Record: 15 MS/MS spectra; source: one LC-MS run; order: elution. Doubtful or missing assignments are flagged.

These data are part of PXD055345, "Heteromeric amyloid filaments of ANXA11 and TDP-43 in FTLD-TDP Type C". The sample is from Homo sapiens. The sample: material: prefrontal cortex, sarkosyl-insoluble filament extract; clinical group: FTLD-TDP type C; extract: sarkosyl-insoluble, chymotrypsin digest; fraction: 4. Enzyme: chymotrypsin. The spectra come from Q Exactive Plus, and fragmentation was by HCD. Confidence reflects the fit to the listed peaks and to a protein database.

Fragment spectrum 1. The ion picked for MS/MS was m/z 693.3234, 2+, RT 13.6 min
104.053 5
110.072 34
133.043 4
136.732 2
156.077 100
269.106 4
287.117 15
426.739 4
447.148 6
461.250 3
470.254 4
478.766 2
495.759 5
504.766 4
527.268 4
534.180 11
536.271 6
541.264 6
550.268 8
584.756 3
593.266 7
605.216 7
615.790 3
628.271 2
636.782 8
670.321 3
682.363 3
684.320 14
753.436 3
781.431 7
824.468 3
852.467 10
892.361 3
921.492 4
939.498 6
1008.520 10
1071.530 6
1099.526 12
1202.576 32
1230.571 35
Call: ISHRSTVASC[Carbamidomethyl]MH
How sure: 99%
Modified residues: carbamidomethylation on C10 | Molecular formula: C55H92N20O18S2 | Taxon: Homo sapiens | Neutral mass: 1384.632 Da | Residues the ladder does not order: H3-R4, S5-T6
Peak identities: 156.077 (y1+), 287.117 (y2+), 447.148 (y3+), 534.180 (y4+), 605.216 (y5+), 892.361 (y8+), 593.266 (y10++), 636.782 (y11++), 682.363 (b6+), 781.431 (b7+), 852.467 (b8+), 426.739 (b8++), 939.498 (b9+), 470.254 (b9++), 1099.526 (b10+), 550.268 (b10++), 1230.571 (b11+), 615.790 (b11++), 269.106 (y2-H2O+), 584.756 (y10-NH3++), 628.271 (y11-NH3++), 921.492 (b9-H2O+), 461.250 (b9-H2O++), 541.264 (b10-H2O++), 753.436 (a7+), 824.468 (a8+), 1071.530 (a10+), 1202.576 (a11+), 684.320 (precursor-H2O++), 104.053 (M immonium), 110.072 (H immonium), 133.043 (C(cam) immonium)

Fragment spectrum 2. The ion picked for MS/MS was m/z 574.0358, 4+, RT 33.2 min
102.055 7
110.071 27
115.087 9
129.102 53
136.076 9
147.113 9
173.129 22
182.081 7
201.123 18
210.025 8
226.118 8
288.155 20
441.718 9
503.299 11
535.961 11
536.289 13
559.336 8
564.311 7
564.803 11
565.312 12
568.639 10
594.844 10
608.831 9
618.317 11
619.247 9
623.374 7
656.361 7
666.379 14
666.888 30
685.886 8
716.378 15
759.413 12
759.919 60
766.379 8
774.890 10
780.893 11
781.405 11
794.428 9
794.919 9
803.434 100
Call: RRKVVMNSSSASQEIGDHQY as its M+1 isotope
How sure: 90%
Modified residues: none | Molecular formula: C94H154N32O33S | Taxon: Homo sapiens | Neutral mass: 2292.114 Da (M+1 peak) | Residues the ladder does not order: R1-A11, S12-Q13, G16-Q19
Peak identities: 182.081 (y1+), 619.247 (y5+), 608.831 (b11++), 716.378 (b13++), 780.893 (b14++), 564.311 (b10-H2O++), 564.803 (b10-NH3++), 102.055 (E immonium), 110.071 (H immonium), 136.076 (Y immonium)

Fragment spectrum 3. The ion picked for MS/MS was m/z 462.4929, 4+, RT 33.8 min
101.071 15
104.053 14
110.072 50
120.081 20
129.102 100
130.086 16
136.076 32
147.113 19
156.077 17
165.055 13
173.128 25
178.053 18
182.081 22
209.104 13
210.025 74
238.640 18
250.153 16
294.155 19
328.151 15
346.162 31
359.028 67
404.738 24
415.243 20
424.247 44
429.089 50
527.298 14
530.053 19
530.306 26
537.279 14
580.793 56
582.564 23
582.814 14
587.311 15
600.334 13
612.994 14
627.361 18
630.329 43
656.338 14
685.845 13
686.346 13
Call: AHHLQVSEDVVRRHY as its M+1 isotope
How sure: 99%
Modified residues: none | Molecular formula: C80H124N28O23 | Taxon: Homo sapiens | Neutral mass: 1845.942 Da (M+1 peak) | Residues the ladder does not order: A1-H2, L4-Q5, E8-D9, V10-H14
Peak identities: 182.081 (y1+), 415.243 (y6++), 537.279 (y8++), 580.793 (y9++), 630.329 (y10++), 209.104 (b2+), 346.162 (b3+), 587.311 (b5+), 294.155 (b5++), 685.845 (y11-NH3++), 328.151 (b3-H2O+), 101.071 (Q immonium), 110.072 (H immonium), 136.076 (Y immonium), 686.346 (y11-NH3++ isotope)

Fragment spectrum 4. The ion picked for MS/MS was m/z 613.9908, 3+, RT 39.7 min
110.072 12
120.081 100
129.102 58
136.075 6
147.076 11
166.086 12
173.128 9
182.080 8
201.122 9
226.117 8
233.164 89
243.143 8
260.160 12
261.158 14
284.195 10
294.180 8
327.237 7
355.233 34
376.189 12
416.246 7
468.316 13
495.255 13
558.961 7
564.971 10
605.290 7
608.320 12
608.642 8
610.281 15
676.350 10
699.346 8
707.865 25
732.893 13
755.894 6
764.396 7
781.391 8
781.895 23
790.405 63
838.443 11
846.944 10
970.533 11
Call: FIDLNKKENKN[Deamidated]SNKF
How sure: 95%
Modified residues: deamidation on N11 | Molecular formula: C82H130N22O26 | Neutral mass: 1838.951 Da | Residues the ladder does not order: N5-K10, S12-N13
Peak identities: 166.086 (y1+), 294.180 (y2+), 495.255 (y4+), 610.281 (y5+), 676.350 (y11++), 732.893 (y12++), 790.405 (y13++), 846.944 (y14++), 564.971 (y14+++), 261.158 (b2+), 376.189 (b3+), 781.895 (y13-NH3++), 970.533 (b8-H2O+), 707.865 (b12-H2O++), 233.164 (a2+), 608.320 (precursor-NH3+++), 243.143 (internal NK), 120.081 (F immonium)

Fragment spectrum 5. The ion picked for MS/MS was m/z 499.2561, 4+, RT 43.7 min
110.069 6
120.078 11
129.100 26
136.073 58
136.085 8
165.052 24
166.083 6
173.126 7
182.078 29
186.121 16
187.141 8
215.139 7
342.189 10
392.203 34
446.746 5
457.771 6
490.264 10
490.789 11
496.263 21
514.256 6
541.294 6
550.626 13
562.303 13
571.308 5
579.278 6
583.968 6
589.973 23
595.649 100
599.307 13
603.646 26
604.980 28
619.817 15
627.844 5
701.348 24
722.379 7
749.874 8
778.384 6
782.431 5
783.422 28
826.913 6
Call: GQRPGPYDRPIGGR[Dimethyl]GGYY
How sure: 70%
Lower-ranked matches: GQRPGPYDR[Dimethyl]PIGGRGGYY, 10%
Positional isomers that this scan does not fully resolve.
Neutral mass: 1992.995 Da
Peak identities for the leading candidate: 182.078 (y1+), 562.303 (y10++), 619.817 (y11++), 701.348 (y12++), 749.874 (y13++), 778.384 (y14++), 826.913 (y15++), 603.646 (y16+++), 342.189 (b3+), 496.263 (b5+), 514.256 (b9++), 550.626 (b16+++), 604.980 (b17+++), 136.073 (Y immonium)

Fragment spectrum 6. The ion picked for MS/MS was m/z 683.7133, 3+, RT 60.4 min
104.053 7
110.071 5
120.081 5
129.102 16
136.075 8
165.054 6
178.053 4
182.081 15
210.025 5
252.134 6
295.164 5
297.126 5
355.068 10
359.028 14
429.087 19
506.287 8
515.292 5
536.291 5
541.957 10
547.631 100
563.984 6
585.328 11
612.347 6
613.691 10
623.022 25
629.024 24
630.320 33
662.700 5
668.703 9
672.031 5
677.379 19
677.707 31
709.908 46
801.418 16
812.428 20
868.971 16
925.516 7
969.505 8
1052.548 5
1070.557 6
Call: KTERDVSVRQRAVDLLY as its M+1 isotope
How sure: 90%
Modified residues: none | Molecular formula: C88H150N28O28 | Taxon: Homo sapiens | Neutral mass: 2048.118 Da (M+1 peak) | Residues the ladder does not order: K1-E3, V6-L15
Peak identities: 182.081 (y1+), 295.164 (y2+), 709.908 (y12++), 563.984 (y14+++), 515.292 (b4+), 630.320 (b5+), 812.428 (b14-NH3++), 868.971 (b15-NH3++), 925.516 (b16-NH3++), 677.379 (precursor-H2O+++), 677.707 (precursor-NH3+++), 136.075 (Y immonium)

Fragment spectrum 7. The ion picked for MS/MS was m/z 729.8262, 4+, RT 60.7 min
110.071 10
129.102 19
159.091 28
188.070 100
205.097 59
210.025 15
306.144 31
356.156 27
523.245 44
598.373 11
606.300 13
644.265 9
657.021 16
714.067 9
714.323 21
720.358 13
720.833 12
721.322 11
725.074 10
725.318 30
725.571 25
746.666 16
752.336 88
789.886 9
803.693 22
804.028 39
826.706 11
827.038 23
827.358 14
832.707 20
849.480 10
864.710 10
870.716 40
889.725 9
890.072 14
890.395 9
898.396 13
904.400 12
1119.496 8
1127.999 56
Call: ITC[Carbamidomethyl]GRRGEDYLKETHC[Carbamidomethyl]YDPGSNTW as its M+1 isotope
How sure: 85%
Modified residues: carbamidomethylation on C3 and carbamidomethylation on C16 | Molecular formula: C123H183N37O42S2 | Taxon: Homo sapiens | Neutral mass: 2915.276 Da (M+1 peak) | Residues the ladder does not order: I1-D9, Y10-E13, T14-H15, C16-D18, P19-G20
Peak identities: 205.097 (y1+), 306.144 (y2+), 523.245 (b9++), 789.886 (b13++), 606.300 (b15+++), 1127.999 (b18++), 752.336 (b18+++), 803.693 (b20+++), 832.707 (b21+++), 870.716 (b22+++), 904.400 (b23+++), 644.265 (y6-NH3+), 1119.496 (b18-NH3++), 725.074 (precursor-H2O++++), 725.318 (precursor-NH3++++), 356.156 (internal PGSN), 110.071 (H immonium), 159.091 (W immonium), 725.571 (precursor-NH3++++ isotope), 804.028 (b20+++ isotope)

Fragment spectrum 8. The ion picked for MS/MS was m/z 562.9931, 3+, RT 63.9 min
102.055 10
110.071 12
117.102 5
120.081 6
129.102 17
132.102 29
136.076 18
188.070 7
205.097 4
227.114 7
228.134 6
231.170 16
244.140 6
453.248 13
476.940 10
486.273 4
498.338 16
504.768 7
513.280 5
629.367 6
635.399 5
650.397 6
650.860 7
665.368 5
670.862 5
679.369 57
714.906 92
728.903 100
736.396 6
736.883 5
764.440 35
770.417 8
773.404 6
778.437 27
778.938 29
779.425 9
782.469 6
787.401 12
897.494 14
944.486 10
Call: SRPLPVHVREEGVVL
How sure: 90%
Modified residues: none | Molecular formula: C75H127N23O21 | Taxon: Homo sapiens | Neutral mass: 1685.957 Da | Residues the ladder does not order: S1-R2, P3-V6, H7-E11
Peak identities: 132.102 (y1+), 231.170 (y2+), 244.140 (b2+), 650.397 (b6+), 650.860 (b11++), 679.369 (b12++), 728.903 (b13++), 778.437 (b14++), 227.114 (b2-NH3+), 670.862 (b12-NH3++), 102.055 (E immonium), 110.071 (H immonium), 778.938 (b14++ isotope)

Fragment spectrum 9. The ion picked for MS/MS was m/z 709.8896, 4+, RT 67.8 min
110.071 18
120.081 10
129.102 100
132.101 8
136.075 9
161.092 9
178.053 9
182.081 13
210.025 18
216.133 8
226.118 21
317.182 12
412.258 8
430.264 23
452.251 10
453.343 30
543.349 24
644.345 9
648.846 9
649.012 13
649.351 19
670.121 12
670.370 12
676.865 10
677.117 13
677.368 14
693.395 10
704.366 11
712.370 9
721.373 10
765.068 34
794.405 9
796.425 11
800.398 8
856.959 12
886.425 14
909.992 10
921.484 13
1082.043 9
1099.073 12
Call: TSKILPPEKEGGLPRQVGNKTEC[Carbamidomethyl]ALL as its M+1 isotope
How sure: 60%
Neutral mass: 2835.529 Da (M+1 peak)
Peak identities: 132.101 (y1+), 856.959 (y16++), 921.484 (y17++), 765.068 (y21+++), 317.182 (b3+), 430.264 (b4+), 543.349 (b5+), 412.258 (b4-H2O+), 161.092 (a2+), 452.251 (internal PPEK)

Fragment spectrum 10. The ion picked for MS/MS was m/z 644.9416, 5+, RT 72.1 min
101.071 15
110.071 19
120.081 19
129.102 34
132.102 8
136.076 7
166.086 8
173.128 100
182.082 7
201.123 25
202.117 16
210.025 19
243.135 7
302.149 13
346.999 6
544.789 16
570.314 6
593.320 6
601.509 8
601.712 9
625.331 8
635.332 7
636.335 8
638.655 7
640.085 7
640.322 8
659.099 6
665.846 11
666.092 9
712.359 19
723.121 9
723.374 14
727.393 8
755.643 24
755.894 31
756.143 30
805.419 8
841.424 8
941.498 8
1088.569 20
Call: TVPADKC[Carbamidomethyl]GLVIGKGGENIKSINQQSGAHVEL as its M+1 isotope
How sure: 55%
Neutral mass: 3219.672 Da (M+1 peak)
Peak identities: 132.102 (y1+), 625.331 (y6+), 712.359 (y7+), 201.123 (b2+), 727.393 (b15++), 243.135 (y2-H2O+), 173.128 (a2+), 101.071 (Q immonium), 110.071 (H immonium)

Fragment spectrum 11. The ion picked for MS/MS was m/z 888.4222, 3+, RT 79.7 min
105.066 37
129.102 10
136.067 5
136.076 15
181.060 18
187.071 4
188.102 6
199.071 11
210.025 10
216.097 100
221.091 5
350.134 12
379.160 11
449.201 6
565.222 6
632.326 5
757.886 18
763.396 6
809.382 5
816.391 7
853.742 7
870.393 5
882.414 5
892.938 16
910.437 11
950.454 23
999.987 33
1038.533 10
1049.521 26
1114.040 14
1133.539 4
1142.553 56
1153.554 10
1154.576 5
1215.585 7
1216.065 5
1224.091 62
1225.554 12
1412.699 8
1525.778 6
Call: SQYGEVVDC[Carbamidomethyl]VIMKDKTTNQSRGF as its M+1 isotope
How sure: 99%
Modified residues: carbamidomethylation on C9 | Molecular formula: C112H180N32O39S2 | Taxon: Homo sapiens | Neutral mass: 2662.245 Da (M+1 peak) | Residues the ladder does not order: S1-Q2, C9-V10, M12-K13, T17-F23
Peak identities: 809.382 (y7+), 910.437 (y8+), 1038.533 (y9+), 1153.554 (y10+), 1412.699 (y12+), 1525.778 (y13+), 763.396 (y13++), 892.938 (y15++), 950.454 (y16++), 999.987 (y17++), 1049.521 (y18++), 1114.040 (y19++), 1224.091 (y21++), 816.391 (y21+++), 216.097 (b2+), 379.160 (b3+), 565.222 (b5+), 632.326 (y11-H2O++), 1215.585 (y21-NH3++), 199.071 (b2-NH3+), 1133.539 (b20-H2O++), 188.102 (a2+), 882.414 (precursor-NH3+++), 187.071 (internal GE), 221.091 (internal YG), 350.134 (internal YGE), 449.201 (internal YGEV), 136.076 (Y immonium)

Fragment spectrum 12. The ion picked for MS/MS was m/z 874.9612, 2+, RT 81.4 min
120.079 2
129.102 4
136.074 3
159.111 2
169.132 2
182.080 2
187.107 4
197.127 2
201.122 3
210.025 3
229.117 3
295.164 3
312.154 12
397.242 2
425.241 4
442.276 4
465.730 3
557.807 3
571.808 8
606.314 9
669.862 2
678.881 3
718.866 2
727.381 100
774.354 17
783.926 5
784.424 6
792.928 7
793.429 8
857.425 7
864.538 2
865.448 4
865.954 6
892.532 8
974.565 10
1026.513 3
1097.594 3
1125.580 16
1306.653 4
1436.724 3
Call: SVVRGC[Carbamidomethyl]DRIVPVDIY as its M+1 isotope
How sure: 99%
Modified residues: carbamidomethylation on C6 | Molecular formula: C76H126N22O23S | Taxon: Homo sapiens | Neutral mass: 1747.908 Da (M+1 peak) | Residues the ladder does not order: S1-V2, V3-R4, G5-D7, I9-V10, P11-V12
Peak identities: 182.080 (y1+), 295.164 (y2+), 606.314 (y5+), 974.565 (y8+), 1306.653 (y11+), 187.107 (b2+), 442.276 (b4+), 774.354 (b7+), 465.730 (b8++), 571.808 (b10++), 669.862 (b12++), 727.381 (b13++), 783.926 (b14++), 1026.513 (b9-NH3+), 1125.580 (b10-NH3+), 1436.724 (b13-NH3+), 718.866 (b13-NH3++), 159.111 (a2+), 865.448 (precursor-H2O++), 865.954 (precursor-NH3++), 169.132 (internal VP-CO), 197.127 (internal VP), 201.122 (internal DI-CO), 229.117 (internal DI), 312.154 (internal PVD), 425.241 (internal PVDI), 136.074 (Y immonium), 784.424 (b14++ isotope)

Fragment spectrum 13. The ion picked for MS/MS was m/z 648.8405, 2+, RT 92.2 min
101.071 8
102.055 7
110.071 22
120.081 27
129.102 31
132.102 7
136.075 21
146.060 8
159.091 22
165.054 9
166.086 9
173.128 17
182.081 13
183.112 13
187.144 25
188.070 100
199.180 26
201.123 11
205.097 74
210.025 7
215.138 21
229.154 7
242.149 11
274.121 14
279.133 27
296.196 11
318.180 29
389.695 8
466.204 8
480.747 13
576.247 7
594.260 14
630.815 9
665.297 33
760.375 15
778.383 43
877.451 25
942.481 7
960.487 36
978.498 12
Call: EAQHQALVTLW as its M+1 isotope
How sure: 99%
Modified residues: none | Molecular formula: C59H90N16O17 | Taxon: Homo sapiens | Neutral mass: 1295.666 Da (M+1 peak) | Residues the ladder does not order: E1-H4
Peak identities: 205.097 (y1+), 318.180 (y2+), 466.204 (b4+), 594.260 (b5+), 665.297 (b6+), 778.383 (b7+), 389.695 (b7++), 877.451 (b8+), 978.498 (b9+), 576.247 (b5-H2O+), 760.375 (b7-H2O+), 960.487 (b9-H2O+), 480.747 (b9-H2O++), 102.055 (a1+), 173.128 (internal VT-CO), 183.112 (internal VT-H2O), 187.144 (internal TL-CO), 201.123 (internal VT), 215.138 (internal TL), 101.071 (Q immonium), 110.071 (H immonium), 159.091 (W immonium)

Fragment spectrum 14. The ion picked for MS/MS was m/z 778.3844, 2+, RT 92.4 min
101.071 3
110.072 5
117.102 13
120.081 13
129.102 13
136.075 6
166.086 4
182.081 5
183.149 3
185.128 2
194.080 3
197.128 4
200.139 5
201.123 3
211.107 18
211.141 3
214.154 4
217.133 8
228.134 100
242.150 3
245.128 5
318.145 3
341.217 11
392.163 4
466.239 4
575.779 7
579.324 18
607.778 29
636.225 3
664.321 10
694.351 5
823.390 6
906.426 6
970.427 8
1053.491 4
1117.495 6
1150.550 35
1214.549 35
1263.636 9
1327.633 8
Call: VQLPFM[Oxidation]EDLRQY as its M+1 isotope
How sure: 99%
Modified residues: oxidation on M6 | Molecular formula: C70H107N17O21S | Taxon: Homo sapiens | Neutral mass: 1554.754 Da (M+1 peak) | Residues the ladder does not order: V1-Q2, R10-Q11
Peak identities: 182.081 (y1+), 466.239 (y3+), 579.324 (y4+), 694.351 (y5+), 823.390 (y6+), 970.427 (y7+), 1117.495 (y8+), 1214.549 (y9+), 607.778 (y9++), 1327.633 (y10+), 664.321 (y10++), 228.134 (b2+), 341.217 (b3+), 906.426 (y7-CH4SO+), 1053.491 (y8-CH4SO+), 1150.550 (y9-CH4SO+), 575.779 (y9-CH4SO++), 1263.636 (y10-CH4SO+), 211.107 (b2-NH3+), 200.139 (a2+), 214.154 (internal QL-CO), 217.133 (internal PF-CO), 242.150 (internal QL), 245.128 (internal PF), 392.163 (internal PFM[Oxidation]), 101.071 (Q immonium), 120.081 (F immonium), 136.075 (Y immonium)

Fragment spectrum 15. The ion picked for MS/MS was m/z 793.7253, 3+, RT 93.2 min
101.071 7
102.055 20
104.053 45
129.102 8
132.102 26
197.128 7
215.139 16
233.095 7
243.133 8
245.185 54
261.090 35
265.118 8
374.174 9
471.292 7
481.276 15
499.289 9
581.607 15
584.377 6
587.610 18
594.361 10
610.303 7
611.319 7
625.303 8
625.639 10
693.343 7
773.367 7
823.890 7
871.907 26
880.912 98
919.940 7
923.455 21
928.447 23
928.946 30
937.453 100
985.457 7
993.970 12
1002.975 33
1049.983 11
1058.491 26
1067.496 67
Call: EYQKNNKDSHSLTTNIMEIL as its M+1 isotope
How sure: 90%
Modified residues: none | Molecular formula: C101H164N28O36S | Taxon: Homo sapiens | Neutral mass: 2378.154 Da (M+1 peak) | Residues the ladder does not order: E1-T13
Peak identities: 132.102 (y1+), 245.185 (y2+), 773.367 (b13++), 823.890 (b14++), 880.912 (b15++), 937.453 (b16++), 1002.975 (b17++), 1067.496 (b18++), 871.907 (b15-H2O++), 928.447 (b16-H2O++), 928.946 (b16-NH3++), 993.970 (b17-H2O++), 1058.491 (b18-H2O++), 102.055 (a1+), 265.118 (a2+), 197.128 (internal LT-H2O), 215.139 (internal LT), 233.095 (internal ME-CO), 243.133 (internal EI), 261.090 (internal ME), 374.174 (internal IME), 101.071 (Q immonium), 104.053 (M immonium)